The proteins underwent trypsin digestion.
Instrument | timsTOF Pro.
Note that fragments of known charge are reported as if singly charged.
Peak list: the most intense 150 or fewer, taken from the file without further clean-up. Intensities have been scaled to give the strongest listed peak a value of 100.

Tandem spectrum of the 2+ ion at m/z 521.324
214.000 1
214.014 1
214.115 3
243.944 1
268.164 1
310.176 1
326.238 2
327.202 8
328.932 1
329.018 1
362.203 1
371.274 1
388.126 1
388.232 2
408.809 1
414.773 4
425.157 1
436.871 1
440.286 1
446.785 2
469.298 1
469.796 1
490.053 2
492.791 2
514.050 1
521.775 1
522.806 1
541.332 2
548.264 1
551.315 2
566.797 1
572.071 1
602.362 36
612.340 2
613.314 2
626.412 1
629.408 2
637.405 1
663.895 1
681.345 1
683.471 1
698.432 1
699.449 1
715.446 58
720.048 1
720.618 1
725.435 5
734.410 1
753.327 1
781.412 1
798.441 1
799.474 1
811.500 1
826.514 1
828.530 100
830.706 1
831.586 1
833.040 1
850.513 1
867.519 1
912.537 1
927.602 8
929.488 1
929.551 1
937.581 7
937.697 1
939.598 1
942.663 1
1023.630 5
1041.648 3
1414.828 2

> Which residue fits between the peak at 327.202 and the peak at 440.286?
Gap of 113.084 observed, consistent with residue mass 113.084 for leucine or isoleucine (L/I).

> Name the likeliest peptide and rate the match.
NVLLK(+86.04)NVR [0.90]

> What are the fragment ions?
214.12	b2
310.18	b3-NH3
327.20	b3
388.23	y3
414.77	y6^2
440.29	b4
541.33	int. LK(+86.04)NV
602.36	y4
637.41	b5-NH3
698.43	y5-NH3
715.45	y5
811.50	y6-NH3
828.53	y6
850.51	b7-NH3
867.52	b7
927.60	y7
1041.65	parent

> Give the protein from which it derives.
Serine/threonine-protein kinase Sgk2 (Sgk2, Q9QZS5), residues 85 to 92.

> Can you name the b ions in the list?
b2, b3, b4 and b7.

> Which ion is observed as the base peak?
It is y6 at m/z 828.530: the last 6 residues (LLKNVR), charge 1+.

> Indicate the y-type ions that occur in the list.
y3, y4, y5, y6 and y7.